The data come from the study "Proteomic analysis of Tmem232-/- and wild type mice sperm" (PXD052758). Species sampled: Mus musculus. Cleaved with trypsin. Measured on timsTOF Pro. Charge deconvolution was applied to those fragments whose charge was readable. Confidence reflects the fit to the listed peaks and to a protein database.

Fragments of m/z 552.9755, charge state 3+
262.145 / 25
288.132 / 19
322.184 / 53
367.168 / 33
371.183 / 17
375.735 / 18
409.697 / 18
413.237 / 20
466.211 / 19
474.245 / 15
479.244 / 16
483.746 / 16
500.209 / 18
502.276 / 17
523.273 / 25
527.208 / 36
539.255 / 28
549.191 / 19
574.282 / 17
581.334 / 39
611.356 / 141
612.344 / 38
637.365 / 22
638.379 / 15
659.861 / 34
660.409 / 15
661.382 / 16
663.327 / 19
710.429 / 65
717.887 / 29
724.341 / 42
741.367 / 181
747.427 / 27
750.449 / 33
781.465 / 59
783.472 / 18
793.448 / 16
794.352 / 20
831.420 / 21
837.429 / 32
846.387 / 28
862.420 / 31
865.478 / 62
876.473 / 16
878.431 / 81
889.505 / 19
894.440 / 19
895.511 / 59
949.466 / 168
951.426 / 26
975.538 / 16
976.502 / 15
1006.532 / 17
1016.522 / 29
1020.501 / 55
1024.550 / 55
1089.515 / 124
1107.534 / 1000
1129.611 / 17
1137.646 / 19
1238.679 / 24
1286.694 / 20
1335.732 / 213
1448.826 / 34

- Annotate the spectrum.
  611.356 is y5 | 710.429 is y6 | 781.465 is y7 | 895.511 is y8 | 1024.550 is y9 | 1137.646 is y10 | 1238.679 is y11 | 1335.732 is y12 | 1448.826 is y13 | 793.448 is y14^2 | 322.184 is b3 | 876.473 is b8 | 474.245 is b9^2 | 1006.532 is y9-H2O | 659.861 is y12-NH3^2 | 502.276 is b5-H2O

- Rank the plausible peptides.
  AHLPTIENAVHSVLR
Assignment confidence: confident

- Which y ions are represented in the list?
  y5, y6, y7, y8, y9, y10, y11, y12, y13 and y14.